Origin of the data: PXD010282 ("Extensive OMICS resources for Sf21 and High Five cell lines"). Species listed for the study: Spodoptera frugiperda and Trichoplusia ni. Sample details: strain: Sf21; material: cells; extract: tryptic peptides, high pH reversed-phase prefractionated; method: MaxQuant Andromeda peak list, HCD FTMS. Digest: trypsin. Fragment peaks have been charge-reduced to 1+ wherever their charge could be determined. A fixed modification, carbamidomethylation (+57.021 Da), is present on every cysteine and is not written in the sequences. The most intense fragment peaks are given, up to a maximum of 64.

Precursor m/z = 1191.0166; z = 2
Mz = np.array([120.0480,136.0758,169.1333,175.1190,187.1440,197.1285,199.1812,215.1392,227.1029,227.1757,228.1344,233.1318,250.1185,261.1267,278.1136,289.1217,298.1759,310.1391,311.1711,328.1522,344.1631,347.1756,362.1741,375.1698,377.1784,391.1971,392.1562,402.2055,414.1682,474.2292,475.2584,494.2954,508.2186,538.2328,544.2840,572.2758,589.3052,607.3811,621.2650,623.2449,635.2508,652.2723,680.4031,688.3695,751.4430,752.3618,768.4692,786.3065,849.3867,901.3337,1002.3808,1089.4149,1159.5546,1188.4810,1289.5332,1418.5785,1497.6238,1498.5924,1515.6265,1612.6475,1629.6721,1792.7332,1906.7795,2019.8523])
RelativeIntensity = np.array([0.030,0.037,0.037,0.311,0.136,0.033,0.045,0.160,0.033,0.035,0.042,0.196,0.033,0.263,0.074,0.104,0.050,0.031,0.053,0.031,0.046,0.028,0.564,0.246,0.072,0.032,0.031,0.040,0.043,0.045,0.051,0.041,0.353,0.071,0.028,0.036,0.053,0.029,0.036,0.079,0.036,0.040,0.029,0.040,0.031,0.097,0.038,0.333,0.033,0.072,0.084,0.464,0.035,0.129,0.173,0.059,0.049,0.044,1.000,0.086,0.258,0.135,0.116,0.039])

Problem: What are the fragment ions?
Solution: [(175.1190, "y1 +R"), (377.1784, "y3 +SD"), (508.2186, "y4 +M"), (623.2449, "y5 +D"), (786.3065, "y6 +Y"), (901.3337, "y7 +D"), (1002.3808, "y8 +T"), (1089.4149, "y9 +S"), (1188.4810, "y10 +V"), (1289.5332, "y11 +T"), (1418.5785, "y12 +E"), (1515.6265, "y13 +P"), (1629.6721, "y14 +N"), (1792.7332, "y15 +Y"), (1906.7795, "y16 +N"), (2019.8523, "y17 +I"), (215.1392, "b2 +TI"), (362.1741, "b3 +M(ox)"), (475.2584, "b4 +I"), (589.3052, "b5 +N"), (752.3618, "b6 +Y"), (1497.6238, "y13-H2O"), (1498.5924, "y13-NH3"), (1612.6475, "y14-NH3"), (197.1285, "b2-H2O"), (298.1759, "b3-CH4SO"), (344.1631, "b3-H2O"), (572.2758, "b5-NH3"), (688.3695, "b6-CH4SO"), (849.3867, "b7-NH3"), (187.1440, "a2"), (227.1029, "int. PE"), (228.1344, "int. IN"), (233.1318, "int. IM(ox)-CO"), (250.1185, "int. NY-CO"), (261.1267, "int. IM(ox)"), (278.1136, "int. NY"), (310.1391, "int. PET-H2O"), (328.1522, "int. PET"), (375.1698, "int. M(ox)IN"), (391.1971, "int. INY"), (392.1562, "int. NYN"), (538.2328, "int. M(ox)INY"), (136.0758, "Imm-Y")]

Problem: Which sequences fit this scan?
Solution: TIM(ox)INYNPETVSTDYDMSDR
Match confidence: very high
Alternative assignments: none

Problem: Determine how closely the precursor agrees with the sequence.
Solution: The expected m/z is 1191.0172, making the error -0.5 ppm.

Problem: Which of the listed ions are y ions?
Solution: y1, y3, y4, y5, y6, y7, y8, y9, y10, y11, y12, y13, y14, y15, y16 and y17.

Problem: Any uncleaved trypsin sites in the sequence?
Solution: Count: 0.

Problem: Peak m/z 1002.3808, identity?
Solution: What appears at m/z 1002.3808 is y8, namely the last 8 residues (TDYDMSDR), charge 1+.